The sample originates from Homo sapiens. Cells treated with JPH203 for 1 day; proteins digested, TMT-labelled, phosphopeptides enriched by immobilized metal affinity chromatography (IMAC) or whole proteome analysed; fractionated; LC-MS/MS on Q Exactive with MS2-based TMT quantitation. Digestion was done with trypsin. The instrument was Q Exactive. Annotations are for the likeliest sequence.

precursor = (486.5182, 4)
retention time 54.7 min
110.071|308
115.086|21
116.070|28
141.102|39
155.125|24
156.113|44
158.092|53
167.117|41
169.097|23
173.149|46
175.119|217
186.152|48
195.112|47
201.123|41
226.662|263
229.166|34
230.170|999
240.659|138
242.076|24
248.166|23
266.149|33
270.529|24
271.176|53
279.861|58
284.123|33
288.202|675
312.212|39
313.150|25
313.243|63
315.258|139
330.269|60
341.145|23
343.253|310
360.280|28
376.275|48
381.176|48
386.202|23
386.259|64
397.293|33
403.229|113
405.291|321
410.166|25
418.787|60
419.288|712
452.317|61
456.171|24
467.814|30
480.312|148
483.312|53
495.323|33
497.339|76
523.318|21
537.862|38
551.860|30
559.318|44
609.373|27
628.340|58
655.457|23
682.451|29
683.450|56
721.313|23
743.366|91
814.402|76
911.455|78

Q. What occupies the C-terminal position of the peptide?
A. R = arginine.

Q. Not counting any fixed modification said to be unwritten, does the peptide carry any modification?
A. Yes, the peptide has a TMT 6/10/11-plex tag on the N-terminus, a TMT 6/10/11-plex tag on K3 and phosphorylation on S8.

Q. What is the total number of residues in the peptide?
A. Number of residues: 13.

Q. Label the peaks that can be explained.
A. 175.119: y1; 288.202: y2; 403.229: y3; 559.318: y5; 343.253: b1; 480.312: b2; 240.659: b2^2+; 419.288: b3^2+; 279.861: b3^3+; 467.814: b4^2+; 312.212: b4^3+; 551.860: b6^2+; 609.373: b7^2+; 158.092: y1-17; 271.176: y2-17; 386.202: y3-17; 628.340: y6-98; 743.366: y7-98; 814.402: y8-98; 911.455: y9-98; 315.258: a1; 452.317: a2; 141.102: internal-PA-28; 167.117: internal-PP-28; 169.097: internal-PA; 195.112: internal-PP; 266.149: internal-PPA; 284.123: internal-PAD; 381.176: internal-PPAD; 495.323: internal-HK[+229.1629]; 110.071: Imm-H; 230.170: cleaved tag

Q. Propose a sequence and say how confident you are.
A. [+229.1629]-LHK[+229.1629]PPADS[+79.9663]GVDLR
Assignment confidence: 99%

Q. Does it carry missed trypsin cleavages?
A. None.

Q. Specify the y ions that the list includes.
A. y1, y2, y3 and y5.

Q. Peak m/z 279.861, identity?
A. m/z 279.861: b3^3+, the first 3 residues (LHK), charge 3+.